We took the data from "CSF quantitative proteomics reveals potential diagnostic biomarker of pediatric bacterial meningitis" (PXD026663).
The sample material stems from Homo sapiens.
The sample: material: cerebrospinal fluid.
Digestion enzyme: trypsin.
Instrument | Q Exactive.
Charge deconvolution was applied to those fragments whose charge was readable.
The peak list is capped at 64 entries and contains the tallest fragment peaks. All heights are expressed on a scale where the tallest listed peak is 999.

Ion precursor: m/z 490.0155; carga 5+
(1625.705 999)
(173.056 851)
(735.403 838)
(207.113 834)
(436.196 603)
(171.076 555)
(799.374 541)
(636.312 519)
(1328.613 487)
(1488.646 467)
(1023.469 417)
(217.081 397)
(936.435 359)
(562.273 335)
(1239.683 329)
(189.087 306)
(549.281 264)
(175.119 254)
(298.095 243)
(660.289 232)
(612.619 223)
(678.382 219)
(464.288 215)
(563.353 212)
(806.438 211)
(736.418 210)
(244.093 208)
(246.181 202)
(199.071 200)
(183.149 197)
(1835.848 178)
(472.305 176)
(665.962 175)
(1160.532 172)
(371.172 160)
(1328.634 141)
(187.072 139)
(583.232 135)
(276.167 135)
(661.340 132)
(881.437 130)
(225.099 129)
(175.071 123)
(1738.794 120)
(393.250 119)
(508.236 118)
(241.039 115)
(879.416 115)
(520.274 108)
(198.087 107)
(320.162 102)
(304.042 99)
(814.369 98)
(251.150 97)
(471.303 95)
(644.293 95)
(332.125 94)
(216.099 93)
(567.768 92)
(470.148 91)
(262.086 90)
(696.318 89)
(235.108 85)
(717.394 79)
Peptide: TDSFC[Carbamidomethyl]PLHC[Carbamidomethyl]PAHSHYSIC[Carbamidomethyl]TR (almost certain)
Species: Homo sapiens; Precursor neutral mass: 2445.041 Da
Matched peaks:
mz,ion
175.119,y1
189.087,a2
199.071,b2-H2O
207.113,internal SF-CO
217.081,b2
225.099,internal HS
235.108,internal SF
251.150,internal LH
262.086,internal C[Carbamidomethyl]T
276.167,y2
298.095,internal HC[Carbamidomethyl]
371.172,internal C[Carbamidomethyl]PL
436.196,y3
508.236,internal C[Carbamidomethyl]PLH
549.281,y4
612.619,y15^3
636.312,y5
665.962,y16^3
799.374,y6
936.435,y7
1023.469,y8
1160.532,y9
1328.613,y11
1488.646,y12
1625.705,y13
1738.794,y14
1835.848,y15